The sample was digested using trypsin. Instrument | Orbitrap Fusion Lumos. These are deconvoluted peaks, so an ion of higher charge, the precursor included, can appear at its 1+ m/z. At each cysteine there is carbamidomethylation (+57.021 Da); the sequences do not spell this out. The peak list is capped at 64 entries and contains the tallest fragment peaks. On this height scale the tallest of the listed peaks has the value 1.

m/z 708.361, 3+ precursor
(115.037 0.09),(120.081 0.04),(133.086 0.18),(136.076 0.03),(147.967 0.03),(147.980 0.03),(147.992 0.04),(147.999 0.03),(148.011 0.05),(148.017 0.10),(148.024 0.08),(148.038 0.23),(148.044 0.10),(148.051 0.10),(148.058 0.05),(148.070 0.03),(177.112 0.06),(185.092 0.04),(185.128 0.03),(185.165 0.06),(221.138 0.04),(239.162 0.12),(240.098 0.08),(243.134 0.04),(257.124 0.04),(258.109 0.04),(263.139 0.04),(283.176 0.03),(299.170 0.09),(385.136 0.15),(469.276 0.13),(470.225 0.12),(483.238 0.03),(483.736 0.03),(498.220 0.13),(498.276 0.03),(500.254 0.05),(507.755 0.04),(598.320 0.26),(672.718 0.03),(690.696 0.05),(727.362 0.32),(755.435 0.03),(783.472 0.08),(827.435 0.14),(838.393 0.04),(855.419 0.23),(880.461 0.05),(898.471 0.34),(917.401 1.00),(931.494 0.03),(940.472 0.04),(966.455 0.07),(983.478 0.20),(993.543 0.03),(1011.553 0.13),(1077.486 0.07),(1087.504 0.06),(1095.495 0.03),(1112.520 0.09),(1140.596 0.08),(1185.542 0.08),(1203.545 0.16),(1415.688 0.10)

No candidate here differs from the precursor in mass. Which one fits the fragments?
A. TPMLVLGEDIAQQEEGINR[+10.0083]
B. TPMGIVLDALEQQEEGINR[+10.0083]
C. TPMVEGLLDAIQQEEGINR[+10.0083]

Choice B, TPMGIVLDALEQQEEGINR[+10.0083]. b and y ions matched in the spectrum: 8 for A, 13 for B and 8 for C.

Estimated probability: 99%
Peak assignments:
  185.128 y1
  299.170 y2
  469.276 y4
  483.238 y8-H2O 2+
  483.736 y8-H2O 2+ iso1
  498.276 internal PMGIV
  500.254 b5
  598.320 y5
  727.362 y6
  827.435 b8
  838.393 y7-NH3
  855.419 y7
  880.461 b9-H2O
  898.471 b9
  966.455 y8-NH3
  983.478 y8
  993.543 b10-H2O
  1011.553 b10
  1095.495 y9-NH3
  1112.520 y9
  1140.596 b11